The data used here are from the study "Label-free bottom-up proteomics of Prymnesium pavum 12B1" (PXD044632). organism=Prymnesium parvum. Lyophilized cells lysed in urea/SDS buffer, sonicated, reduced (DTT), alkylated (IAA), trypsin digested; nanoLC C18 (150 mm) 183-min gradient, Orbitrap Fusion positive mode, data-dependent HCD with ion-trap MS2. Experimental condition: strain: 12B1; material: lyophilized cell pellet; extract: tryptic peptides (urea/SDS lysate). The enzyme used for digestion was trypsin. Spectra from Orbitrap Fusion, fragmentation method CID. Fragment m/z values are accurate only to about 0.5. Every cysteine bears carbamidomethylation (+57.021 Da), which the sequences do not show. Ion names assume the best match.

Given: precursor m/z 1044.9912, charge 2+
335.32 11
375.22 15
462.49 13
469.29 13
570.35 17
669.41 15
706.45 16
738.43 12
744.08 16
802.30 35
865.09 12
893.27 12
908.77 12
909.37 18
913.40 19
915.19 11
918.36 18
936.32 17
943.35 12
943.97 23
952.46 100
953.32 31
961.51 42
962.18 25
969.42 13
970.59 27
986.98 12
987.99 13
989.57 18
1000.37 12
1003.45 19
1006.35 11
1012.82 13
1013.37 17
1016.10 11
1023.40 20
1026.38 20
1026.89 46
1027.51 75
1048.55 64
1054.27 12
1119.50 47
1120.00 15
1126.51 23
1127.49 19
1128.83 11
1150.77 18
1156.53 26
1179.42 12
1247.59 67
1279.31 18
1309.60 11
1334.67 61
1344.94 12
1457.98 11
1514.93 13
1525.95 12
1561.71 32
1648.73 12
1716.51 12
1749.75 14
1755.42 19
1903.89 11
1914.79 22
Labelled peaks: y3 = 375.22 | y10 = 961.51 | y11 = 1048.55 | y12 = 1119.50 | y14 = 1247.59 | y15 = 1334.67 | y17 = 1561.71 | y18 = 1648.73 | y21 = 1903.89 | y22^2 = 987.99 | b11 = 970.59 | b22 = 1914.79 | b8-NH3 = 738.43 | b12-H2O = 1023.40 | y21^2 or b11-H2O = 952.46
Rank 1: NAPSASNLSGAASGSNAGLSEAR (almost certain)
Mods: none | Elemental formula: C82H137N29O35 | Monoisotopic mass: 2087.9832 Da | Precursor mass error: -7.3 ppm | Share of listed intensity explained: 38% | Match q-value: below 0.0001 | Residues the ladder does not order: P3-A5, N7-L8, G10-A11, G14-S20, E21-A22